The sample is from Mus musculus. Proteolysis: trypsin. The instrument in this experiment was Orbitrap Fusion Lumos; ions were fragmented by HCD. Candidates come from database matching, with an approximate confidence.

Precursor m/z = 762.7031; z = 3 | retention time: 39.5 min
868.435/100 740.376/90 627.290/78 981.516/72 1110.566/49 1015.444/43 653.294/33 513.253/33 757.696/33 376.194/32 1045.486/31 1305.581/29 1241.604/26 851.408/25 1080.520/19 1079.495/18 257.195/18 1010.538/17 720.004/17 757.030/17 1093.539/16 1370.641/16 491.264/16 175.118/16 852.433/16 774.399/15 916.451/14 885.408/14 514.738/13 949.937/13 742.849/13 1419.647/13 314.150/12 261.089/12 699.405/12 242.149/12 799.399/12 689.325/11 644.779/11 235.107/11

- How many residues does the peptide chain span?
  Its length is 19 residues.

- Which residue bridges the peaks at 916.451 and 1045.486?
  Gap of 129.035 observed, consistent with residue mass 129.043 for glutamate (E).

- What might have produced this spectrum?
  KKMEGDLNEMEIQLNHSNR
Estimated confidence: firm, 99%
Next best: none

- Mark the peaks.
  y(1) at 175.118 | y(3) at 376.194 | y(4) at 513.253 | y(5) at 627.290 | y(5)++ at 314.150 | y(6) at 740.376 | y(7) at 868.435 | y(8) at 981.516 | y(8)++ at 491.264 | y(9) at 1110.566 | y(10) at 1241.604 | y(11) at 1370.641 | y(12)++ at 742.849 | y(13)++ at 799.399 | y(15)++ at 885.408 | y(16)++ at 949.937 | y(17)++ at 1015.444 | y(18)++ at 1079.495 | y(18)+++ at 720.004 | b(2) at 257.195 | b(6) at 689.325 | b(8) at 916.451 | b(9) at 1045.486 | b(11) at 1305.581 | b(11)++ at 653.294 | y(7)-NH3 at 851.408 | y(9)-NH3 at 1093.539 | b(9)-NH3++ at 514.738 | b(11)-NH3++ at 644.779 | p-NH3+++ at 757.030 | int. IQ at 242.149 | int. ME at 261.089